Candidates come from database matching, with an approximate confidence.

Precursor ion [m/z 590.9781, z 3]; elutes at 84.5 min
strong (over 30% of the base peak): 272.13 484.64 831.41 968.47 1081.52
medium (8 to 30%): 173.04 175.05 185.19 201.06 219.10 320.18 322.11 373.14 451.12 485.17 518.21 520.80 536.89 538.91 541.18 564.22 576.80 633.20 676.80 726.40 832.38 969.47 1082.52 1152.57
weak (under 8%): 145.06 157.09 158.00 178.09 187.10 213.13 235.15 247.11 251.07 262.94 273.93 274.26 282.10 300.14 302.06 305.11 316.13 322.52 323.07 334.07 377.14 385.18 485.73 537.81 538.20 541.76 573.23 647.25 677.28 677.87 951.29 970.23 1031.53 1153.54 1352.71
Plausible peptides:
- GDFVSLALHN(-17.03)GLLEFR [more likely than not]
Observed mass: 1769.912 Da
Peak annotations:
145.06: a2+
157.09: y1-H2O+
173.04: b2+
175.05: y1+
302.06: b3-H2O+
305.11: y2-NH3+
320.18: b3+
322.11: y2+
451.12: y3+
485.17: y8++
538.91: b11-H2O++
541.18: y9++
564.22: y4+
576.80: y10++
633.20: y11++
676.80: y12++
677.28: y5+
726.40: y13++
831.41: y7+
832.38: y7+ iso1
968.47: y8+
969.47: y8+ iso1
1081.52: y9+
1082.52: y9+ iso1
1152.57: y10+
1153.54: y10+ iso1
1352.71: y12+

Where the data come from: The peptides come from proteins digested with trypsin. Ion dissociation was performed by HCD. Expect fragment mass errors of up to 0.5 m/z.